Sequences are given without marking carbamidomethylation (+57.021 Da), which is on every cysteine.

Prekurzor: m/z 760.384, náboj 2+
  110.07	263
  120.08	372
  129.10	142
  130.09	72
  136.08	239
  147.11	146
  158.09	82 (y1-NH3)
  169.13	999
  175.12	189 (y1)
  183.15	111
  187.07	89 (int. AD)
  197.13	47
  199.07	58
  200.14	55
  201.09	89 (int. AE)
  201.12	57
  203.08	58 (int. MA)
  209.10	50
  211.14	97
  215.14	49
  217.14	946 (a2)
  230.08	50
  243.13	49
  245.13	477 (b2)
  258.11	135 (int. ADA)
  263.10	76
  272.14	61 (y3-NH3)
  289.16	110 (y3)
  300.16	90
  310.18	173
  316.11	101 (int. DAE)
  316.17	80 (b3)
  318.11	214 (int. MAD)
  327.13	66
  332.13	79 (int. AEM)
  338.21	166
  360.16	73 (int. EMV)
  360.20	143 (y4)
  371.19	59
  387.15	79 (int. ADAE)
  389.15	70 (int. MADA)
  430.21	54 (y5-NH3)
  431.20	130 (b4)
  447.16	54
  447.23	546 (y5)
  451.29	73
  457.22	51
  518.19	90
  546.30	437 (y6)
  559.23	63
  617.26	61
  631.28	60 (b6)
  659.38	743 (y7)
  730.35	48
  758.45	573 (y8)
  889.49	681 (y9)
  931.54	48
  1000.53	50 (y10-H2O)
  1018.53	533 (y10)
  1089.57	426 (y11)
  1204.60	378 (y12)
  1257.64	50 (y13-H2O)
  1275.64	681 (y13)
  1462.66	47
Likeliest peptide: LMADAEMVLVSAGGR
Confidence in the match: confident, 99%
Modified residues: none
Elemental formula: C63H110N18O21S2
Calculated monoisotopic mass: 1518.7534 Da
Matched intensity: 68%
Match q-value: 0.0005
Species: Spodoptera frugiperda
Measured neutral mass: 1518.753 Da

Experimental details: Organisms in this study: Spodoptera frugiperda and Trichoplusia ni. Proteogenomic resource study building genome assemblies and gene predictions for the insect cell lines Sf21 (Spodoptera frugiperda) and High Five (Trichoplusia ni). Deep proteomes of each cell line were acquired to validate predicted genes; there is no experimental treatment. For digestion, trypsin was used. Note that fragments of known charge are reported as if singly charged.